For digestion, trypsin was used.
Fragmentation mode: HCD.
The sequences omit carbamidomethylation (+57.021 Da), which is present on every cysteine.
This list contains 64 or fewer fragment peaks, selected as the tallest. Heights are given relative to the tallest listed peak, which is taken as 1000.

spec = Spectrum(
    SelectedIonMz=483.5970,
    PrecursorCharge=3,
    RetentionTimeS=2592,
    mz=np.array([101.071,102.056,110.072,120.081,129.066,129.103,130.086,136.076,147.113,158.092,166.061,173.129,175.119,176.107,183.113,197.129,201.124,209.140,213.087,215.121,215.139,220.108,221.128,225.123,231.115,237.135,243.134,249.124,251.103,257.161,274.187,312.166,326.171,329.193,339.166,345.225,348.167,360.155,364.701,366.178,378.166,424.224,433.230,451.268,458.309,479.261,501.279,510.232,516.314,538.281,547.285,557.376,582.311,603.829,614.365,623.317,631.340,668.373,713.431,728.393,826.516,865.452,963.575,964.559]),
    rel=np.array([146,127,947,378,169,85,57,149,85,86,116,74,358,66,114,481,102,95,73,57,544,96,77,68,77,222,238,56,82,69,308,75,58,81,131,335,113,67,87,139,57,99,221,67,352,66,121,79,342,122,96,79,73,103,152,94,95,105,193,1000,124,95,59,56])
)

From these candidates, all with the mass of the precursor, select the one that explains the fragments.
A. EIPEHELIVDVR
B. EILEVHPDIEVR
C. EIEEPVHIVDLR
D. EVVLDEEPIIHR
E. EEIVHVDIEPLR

Answer: B, EILEVHPDIEVR.

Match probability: 0.99
Annotated peaks:
a1 102.06
immonium H 110.07
y1-NH3 158.09
y1 175.12
int VH-CO 209.14
int PD 213.09
a2 215.14
b2-H2O 225.12
int VH 237.14
b2 243.13
y2-NH3 257.16
y2 274.19
int PDI 326.17
int EVH-H2O 348.17
y6 2+ 364.70
int EVH 366.18
y7-H2O 2+ 424.22
y7 2+ 433.23
int LEVH 479.26
y4 516.31
y9-H2O 2+ 538.28
y9 2+ 547.29
y10 2+ 603.83
y5 631.34
y6 728.39
y7 865.45